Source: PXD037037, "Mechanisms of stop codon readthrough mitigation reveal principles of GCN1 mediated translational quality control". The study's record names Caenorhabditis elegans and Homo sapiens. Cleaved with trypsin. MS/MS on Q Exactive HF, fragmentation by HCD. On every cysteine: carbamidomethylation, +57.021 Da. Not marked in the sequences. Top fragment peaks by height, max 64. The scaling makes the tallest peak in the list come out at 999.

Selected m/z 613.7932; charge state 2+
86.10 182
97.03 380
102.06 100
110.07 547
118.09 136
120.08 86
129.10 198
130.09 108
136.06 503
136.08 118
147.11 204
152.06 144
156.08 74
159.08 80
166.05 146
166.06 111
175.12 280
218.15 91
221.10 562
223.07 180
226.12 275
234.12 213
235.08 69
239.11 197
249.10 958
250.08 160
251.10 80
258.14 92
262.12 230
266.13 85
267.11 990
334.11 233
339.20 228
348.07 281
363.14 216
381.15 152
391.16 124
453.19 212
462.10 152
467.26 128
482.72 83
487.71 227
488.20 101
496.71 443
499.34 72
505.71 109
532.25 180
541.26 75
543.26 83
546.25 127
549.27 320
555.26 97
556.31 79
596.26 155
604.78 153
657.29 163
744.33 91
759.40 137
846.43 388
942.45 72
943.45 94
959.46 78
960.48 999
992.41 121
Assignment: EHNSSRPDSVV (0.99)
Monoisotopic mass: 1225.5687 Da; Precursor mass error: +2.5 ppm; Bond coverage: 6 of 10; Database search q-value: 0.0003; From protein: glutathione transferase (gst-24, Q93694); Position in protein: 199-209; Species: Caenorhabditis elegans
Peak labels:
ion	m/z
a1	102.06
Imm-H	110.07
y1	118.09
a2	239.11
b2-H2O	249.10
b2	267.11
b3-H2O	363.14
b3	381.15
b8-H2O++	453.19
b9-H2O++	496.71
b9++	505.71
b10-H2O++	546.25
y10++	549.27
b10++	555.26
prec-H2O++	604.78
y7	759.40
y8	846.43
y9-NH3	943.45
y9	960.48
b9-H2O	992.41